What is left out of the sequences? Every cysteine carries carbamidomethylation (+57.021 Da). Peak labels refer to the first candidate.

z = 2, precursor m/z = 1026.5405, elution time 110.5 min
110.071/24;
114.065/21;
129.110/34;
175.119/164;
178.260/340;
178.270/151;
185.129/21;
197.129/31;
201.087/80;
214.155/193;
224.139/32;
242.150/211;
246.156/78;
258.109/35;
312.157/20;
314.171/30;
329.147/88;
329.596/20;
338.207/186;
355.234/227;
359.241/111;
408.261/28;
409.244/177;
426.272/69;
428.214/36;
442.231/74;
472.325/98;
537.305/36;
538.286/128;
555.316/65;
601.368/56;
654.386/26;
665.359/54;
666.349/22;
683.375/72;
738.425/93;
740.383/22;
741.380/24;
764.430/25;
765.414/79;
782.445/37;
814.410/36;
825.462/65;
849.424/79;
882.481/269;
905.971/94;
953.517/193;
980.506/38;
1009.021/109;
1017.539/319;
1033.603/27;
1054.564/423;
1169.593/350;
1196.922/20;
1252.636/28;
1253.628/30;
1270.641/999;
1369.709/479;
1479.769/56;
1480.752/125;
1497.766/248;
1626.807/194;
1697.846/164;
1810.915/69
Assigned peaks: 1270.641: y_12 | 1369.709: y_13 | 1054.564: y_10 | 1169.593: y_11 | 1017.539: precursor-H2O++ | 882.481: y_8 | 1497.766: y_14 | 355.234: b_3 | 242.150: b_2 | 1626.807: y_15 | 953.517: y_9 | 214.155: a_2 | 338.207: b_3-NH3 | 409.244: b_4-NH3 | 175.119: y_1 | 1697.846: y_16 | 538.286: b_5-NH3 | 1480.752: y_14-NH3 | 359.241: y_3 | 472.325: y_4 | 905.971: y_17++ | 738.425: y_6 | 329.147: internal AEQ | 201.087: internal AE | 765.414: b_7-NH3 | 849.424: y_16++ | 246.156: y_2 | 442.231: internal LAEQ | 683.375: b_6 | 426.272: b_4 | 555.316: b_5 | 825.462: y_7 | 601.368: y_5 | 1479.769: y_14-H2O | 665.359: b_6-H2O | 980.506: b_9-H2O | 782.445: b_7 | 428.214: internal AEQV | 537.305: b_5-H2O | 258.109: internal EQ | 224.139: b_2-H2O | 314.171: internal LAE | 1252.636: y_12-H2O | 408.261: b_4-H2O | 764.430: b_7-H2O | 110.071: H immonium | 740.383: y_14-H2O++ | 666.349: b_6-NH3 | 185.129: internal LA
First choice: QLLAEQVTDTAGSHEILAR
Assignment confidence: 99%
Modifications: none
Chemical formula: C87H146N26O31
Calculated mass: 2051.0647 Da
Precursor mass error: +0.8 ppm
Explained intensity: 88%
Backbone bonds with an ion: 17 of 18
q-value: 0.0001
From protein: Serine acetyltransferase (cysE2, Q2K454)
Protein's organism: Rhizobium etli
Residues whose order the peaks leave open: Q1-L2

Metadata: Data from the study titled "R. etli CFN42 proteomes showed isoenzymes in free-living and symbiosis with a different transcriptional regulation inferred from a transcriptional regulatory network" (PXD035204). The sample analysed here came from Rhizobium etli CFN 42. Comparative proteomics of Rhizobium etli CFN42 grown free-living for 6 h in ammonium-succinate minimal medium versus bacteroids isolated from Phaseolus vulgaris nodules at 18 days post-inoculation. Protein profiles were used to identify condition-specific isoenzymes and to infer transcriptional regulatory networks for each state. Sample conditions: strain: CFN42; material: free-living cells; setting: free-living culture; time: 6 h growth; medium: minimal medium with ammonium chloride and succinate. The protease here was trypsin. The mass spectrometer used was LTQ, with HCD as the fragmentation method.